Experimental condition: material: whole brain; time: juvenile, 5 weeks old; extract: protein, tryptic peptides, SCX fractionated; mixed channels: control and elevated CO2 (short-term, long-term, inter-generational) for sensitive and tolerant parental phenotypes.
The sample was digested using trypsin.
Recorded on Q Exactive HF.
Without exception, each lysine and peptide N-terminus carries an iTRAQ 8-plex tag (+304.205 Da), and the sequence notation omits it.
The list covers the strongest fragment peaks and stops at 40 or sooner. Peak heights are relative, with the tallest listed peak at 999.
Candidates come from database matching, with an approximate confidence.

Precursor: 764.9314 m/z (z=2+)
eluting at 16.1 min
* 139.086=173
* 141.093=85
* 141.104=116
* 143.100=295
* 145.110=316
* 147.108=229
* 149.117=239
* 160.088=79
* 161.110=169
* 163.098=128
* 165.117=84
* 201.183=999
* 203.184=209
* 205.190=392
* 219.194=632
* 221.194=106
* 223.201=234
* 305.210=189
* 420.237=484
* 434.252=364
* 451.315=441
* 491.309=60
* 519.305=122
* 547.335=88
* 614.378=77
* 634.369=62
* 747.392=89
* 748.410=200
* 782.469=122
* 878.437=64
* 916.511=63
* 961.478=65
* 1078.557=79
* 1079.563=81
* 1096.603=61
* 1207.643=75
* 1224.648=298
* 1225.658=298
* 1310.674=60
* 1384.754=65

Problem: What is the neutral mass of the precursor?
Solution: By the relation M = (m/z − 1.00728) × 2, M is 1527.848 Da.

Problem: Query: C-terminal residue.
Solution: K, lysine.

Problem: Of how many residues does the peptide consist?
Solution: It has 8 residues.

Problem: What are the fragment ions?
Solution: tag ion (305.210), b1 (420.237), y1 (451.315), a2 (491.309), b2 (519.305), b4 (747.392), y4 (782.469), b5 (878.437)

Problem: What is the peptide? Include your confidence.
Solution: DVNNMTVK
Assignment confidence: secure, 99%